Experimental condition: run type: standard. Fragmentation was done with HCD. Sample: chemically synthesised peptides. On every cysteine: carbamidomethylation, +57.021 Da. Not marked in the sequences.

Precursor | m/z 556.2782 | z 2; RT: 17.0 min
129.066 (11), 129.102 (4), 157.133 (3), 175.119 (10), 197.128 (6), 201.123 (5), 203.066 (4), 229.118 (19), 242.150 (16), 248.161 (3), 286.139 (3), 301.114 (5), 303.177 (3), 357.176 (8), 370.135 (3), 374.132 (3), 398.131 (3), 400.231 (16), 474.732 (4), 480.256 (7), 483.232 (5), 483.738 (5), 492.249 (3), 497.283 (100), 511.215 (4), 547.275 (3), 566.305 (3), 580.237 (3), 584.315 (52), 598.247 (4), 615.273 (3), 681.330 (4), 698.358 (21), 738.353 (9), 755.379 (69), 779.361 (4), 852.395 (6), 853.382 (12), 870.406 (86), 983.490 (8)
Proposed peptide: GALDGNSPPQR
Probability correct: 0.99
Other contenders: none
Theoretical neutral mass: 1110.5418 Da | Explained intensity: 91% | Bonds covered: 9 of 10 | Observed mass: 1110.542 Da | Residues the ladder does not order: G1-A2
Annotated peaks: y1 at 175.119, y2 at 303.177, y3 at 400.231, y4 at 497.283, y5 at 584.315, y6 at 698.358, y7 at 755.379, y8 at 870.406, y9 at 983.490, y9^2 at 492.249, b2 at 129.066, b3 at 242.150, b4 at 357.176, b7 at 615.273, y4-17 at 480.256, y5-18 at 566.305, y6-17 at 681.330, y7-17 at 738.353, y8-18 at 852.395, y8-17 at 853.382, y9-17^2 at 483.738, b6-17 at 511.215, b7-17 at 598.247, precursor-18^2 at 547.275, internal LD-28 at 201.123, internal LD at 229.118, internal LDG at 286.139, internal DGNS at 374.132